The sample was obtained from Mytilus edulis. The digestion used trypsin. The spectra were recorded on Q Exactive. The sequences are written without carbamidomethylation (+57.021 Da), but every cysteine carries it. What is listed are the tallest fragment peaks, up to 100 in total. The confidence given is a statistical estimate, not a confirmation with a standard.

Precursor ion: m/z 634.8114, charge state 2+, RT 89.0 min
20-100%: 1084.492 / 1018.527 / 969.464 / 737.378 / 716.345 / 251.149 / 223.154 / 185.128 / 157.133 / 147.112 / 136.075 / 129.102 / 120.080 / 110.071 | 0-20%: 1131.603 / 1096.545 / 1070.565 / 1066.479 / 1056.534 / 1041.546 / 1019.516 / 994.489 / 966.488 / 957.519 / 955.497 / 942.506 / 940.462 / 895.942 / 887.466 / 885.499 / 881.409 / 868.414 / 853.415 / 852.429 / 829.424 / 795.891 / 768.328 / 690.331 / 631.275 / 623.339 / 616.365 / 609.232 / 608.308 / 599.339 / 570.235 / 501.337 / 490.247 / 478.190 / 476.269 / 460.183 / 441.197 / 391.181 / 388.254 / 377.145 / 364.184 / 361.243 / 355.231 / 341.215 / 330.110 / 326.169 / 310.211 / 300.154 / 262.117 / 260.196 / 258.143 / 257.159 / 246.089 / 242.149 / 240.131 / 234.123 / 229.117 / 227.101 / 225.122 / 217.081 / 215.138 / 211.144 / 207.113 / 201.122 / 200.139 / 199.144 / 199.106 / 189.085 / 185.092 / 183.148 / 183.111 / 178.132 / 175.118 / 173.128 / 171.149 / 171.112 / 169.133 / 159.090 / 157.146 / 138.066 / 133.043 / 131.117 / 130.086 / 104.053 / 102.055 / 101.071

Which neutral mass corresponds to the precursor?
Multiplying (m/z − 1.00728) by 2 gives a neutral mass of 1267.608 Da.

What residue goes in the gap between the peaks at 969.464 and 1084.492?
Here the gap is 115.028, a match for aspartate (D) with its residue mass of 115.027.

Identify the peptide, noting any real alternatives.
ALDTMNFDTIK
How sure: almost certain, 99%
Lower-ranked matches: nothing close

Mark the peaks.
104.053 M immonium
120.080 F immonium
129.102 y1-H2O+
130.086 y1-NH3+
147.112 y1+
157.133 a2+
185.128 b2+
260.196 y2+
300.154 b3+
361.243 y3+
377.145 NFD internal
476.269 y4+
478.190 NFDT internal
623.339 y5+
737.378 y6+
868.414 y7+
969.464 y8+
1066.479 y9-H2O+
1084.492 y9+